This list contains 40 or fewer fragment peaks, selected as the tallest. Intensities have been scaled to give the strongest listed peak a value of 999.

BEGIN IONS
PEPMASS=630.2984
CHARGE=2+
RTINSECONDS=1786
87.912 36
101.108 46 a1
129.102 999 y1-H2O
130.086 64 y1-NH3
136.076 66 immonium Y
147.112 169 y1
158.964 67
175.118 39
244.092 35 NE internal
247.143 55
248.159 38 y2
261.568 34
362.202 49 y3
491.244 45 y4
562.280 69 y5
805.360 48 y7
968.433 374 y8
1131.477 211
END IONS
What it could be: {"KYYNEAENTK": "99%"}
Mods: none
Molecular formula: C55H82N14O20
Precursor error: -0.6 ppm
Share of listed intensity explained: 82%
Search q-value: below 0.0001
From protein: 3-ketodihydrosphingosine reductase TSC10 (TSC10, P38342)
Residues: 26-35
Organism: Saccharomyces cerevisiae

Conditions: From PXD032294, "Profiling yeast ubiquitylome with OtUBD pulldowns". Organism: Saccharomyces cerevisiae. Recorded for this sample: material: whole cell lysate, affinity pulldown eluate; medium: YPD; time: mid-exponential phase. Cleaved with trypsin. Which instrument? Q Exactive.